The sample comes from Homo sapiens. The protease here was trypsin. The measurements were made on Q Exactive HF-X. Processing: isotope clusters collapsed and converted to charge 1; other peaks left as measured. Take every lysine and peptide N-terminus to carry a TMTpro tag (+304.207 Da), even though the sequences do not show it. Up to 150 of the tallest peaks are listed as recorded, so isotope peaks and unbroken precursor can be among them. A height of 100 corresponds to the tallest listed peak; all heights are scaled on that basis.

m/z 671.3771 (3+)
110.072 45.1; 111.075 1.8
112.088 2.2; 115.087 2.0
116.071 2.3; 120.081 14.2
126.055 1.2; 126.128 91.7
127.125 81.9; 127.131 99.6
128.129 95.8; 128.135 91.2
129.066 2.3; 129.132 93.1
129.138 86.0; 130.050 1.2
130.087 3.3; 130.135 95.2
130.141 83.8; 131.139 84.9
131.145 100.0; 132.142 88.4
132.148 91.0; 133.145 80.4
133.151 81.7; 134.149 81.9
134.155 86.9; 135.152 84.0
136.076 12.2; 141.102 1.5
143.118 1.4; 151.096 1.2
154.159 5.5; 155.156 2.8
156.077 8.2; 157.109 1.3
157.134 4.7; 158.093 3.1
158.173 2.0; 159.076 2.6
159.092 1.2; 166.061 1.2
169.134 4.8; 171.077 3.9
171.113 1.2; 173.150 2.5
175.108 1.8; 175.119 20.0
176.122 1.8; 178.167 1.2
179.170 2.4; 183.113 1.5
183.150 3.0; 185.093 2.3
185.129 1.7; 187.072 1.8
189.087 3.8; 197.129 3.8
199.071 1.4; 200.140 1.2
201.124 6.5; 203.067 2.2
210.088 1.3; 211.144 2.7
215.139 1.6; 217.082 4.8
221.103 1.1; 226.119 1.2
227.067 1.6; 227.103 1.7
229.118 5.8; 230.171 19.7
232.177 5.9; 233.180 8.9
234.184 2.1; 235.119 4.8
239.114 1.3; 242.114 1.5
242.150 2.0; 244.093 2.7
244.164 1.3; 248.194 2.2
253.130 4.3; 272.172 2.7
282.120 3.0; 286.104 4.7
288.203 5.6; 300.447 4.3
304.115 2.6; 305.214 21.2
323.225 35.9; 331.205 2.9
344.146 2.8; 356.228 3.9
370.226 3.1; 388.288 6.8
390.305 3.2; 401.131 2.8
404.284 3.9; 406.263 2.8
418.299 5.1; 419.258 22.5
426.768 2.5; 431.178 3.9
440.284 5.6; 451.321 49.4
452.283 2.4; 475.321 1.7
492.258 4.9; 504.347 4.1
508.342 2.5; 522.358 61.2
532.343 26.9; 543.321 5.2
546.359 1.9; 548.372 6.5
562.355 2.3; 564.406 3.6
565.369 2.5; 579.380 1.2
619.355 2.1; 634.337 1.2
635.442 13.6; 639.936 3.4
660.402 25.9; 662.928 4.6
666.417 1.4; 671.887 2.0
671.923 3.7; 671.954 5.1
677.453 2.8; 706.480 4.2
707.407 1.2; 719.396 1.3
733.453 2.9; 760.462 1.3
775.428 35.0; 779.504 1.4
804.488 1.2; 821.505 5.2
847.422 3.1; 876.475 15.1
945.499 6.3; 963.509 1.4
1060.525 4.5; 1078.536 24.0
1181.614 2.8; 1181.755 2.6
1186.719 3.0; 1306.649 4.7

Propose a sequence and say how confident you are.
NIQDTSDLDAIAK 0.99

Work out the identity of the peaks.
126.128 [reporter ion]; 127.125 [reporter ion]; 127.131 [reporter ion]; 128.129 [reporter ion]; 128.135 [reporter ion]; 129.132 [reporter ion]; 129.138 [reporter ion]; 130.135 [reporter ion]; 130.141 [reporter ion]; 131.139 [reporter ion]; 131.145 [reporter ion]; 132.142 [reporter ion]; 132.148 [reporter ion]; 133.145 [reporter ion]; 133.151 [reporter ion]; 134.149 [reporter ion]; 134.155 [reporter ion]; 135.152 [reporter ion]; 157.134 [int(AI-CO)]; 159.076 [int(DA-CO)]; 171.077 [int(TS-H2O)]; 185.129 [int(AI)]; 187.072 [int(DA)]; 189.087 [int(TS)]; 199.071 [int(DT-H2O)]; 201.124 [int(DL-CO)]; 203.067 [int(SD)]; 217.082 [int(DT)]; 229.118 [int(DL)]; 242.150 [int(IQ)]; 244.093 [int(QD)]; 286.104 [int(DTS-H2O)]; 304.115 [int(DTS)]; 305.214 [whole tag]; 344.146 [int(DLD)]; 419.258 [b1]; 431.178 [int(SDLD)]; 451.321 [y1]; 504.347 [a2]; 522.358 [y2]; 532.343 [b2]; 619.355 [y9 2+]; 635.442 [y3]; 660.402 [b3]; 706.480 [y4]; 775.428 [b4]; 804.488 [y5-NH3]; 821.505 [y5]; 876.475 [b5]; 945.499 [b6-H2O]; 963.509 [b6]; 1060.525 [b7-H2O]; 1078.536 [b7]; 1306.649 [b9]

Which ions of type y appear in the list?
y1, y2, y3, y4, y5 and y9.

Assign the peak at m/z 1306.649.
The annotation at m/z 1306.649 is b9, which stands for the first 9 residues (NIQDTSDLD), charge 1+.

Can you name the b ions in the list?
b1, b2, b3, b4, b5, b6, b7 and b9.